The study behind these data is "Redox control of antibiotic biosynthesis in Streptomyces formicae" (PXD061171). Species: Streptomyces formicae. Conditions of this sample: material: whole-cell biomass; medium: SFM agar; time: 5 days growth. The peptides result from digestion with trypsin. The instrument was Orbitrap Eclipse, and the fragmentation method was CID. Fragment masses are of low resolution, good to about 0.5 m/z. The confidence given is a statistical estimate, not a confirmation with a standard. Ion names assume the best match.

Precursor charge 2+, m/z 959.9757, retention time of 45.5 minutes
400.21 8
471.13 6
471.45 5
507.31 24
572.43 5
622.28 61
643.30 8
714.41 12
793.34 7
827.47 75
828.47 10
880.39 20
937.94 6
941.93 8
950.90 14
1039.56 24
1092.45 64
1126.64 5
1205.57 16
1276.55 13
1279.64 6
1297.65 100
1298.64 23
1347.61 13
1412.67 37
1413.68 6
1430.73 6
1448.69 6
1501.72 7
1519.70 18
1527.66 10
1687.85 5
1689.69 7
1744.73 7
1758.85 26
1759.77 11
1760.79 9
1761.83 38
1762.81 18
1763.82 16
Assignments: y4 400.21; y5 471.13; b2 507.31; y6 572.43; b3 622.28; y7 643.30; y8 714.41; b6 793.34; y9 827.47; y9 iso1 828.47; b7 880.39; precursor-H2O++ 950.90; y11 1039.56; b9 1092.45; y12 1126.64; b10 1205.57; b11 1276.55; y15-H2O 1279.64; y15 1297.65; y15 iso1 1298.64; b12 1347.61; y16 1412.67; y16 iso1 1413.68; b13-H2O 1430.73; b13 1448.69; b14-H2O 1501.72; b14 1519.70; y17 1527.66; b16 1687.85; b17 1744.73
Peptide call: [TMTpro]-SDDGGGSPDIAATAPAGR - 99%
Molecular formula: C72[13C]7H128N22[15N]2O31
Calculated mass: 1917.9353 Da
Bonds covered: 13 of 17
Organism: Streptomyces formicae
Residues the ladder does not order: P8-D9, P15-A16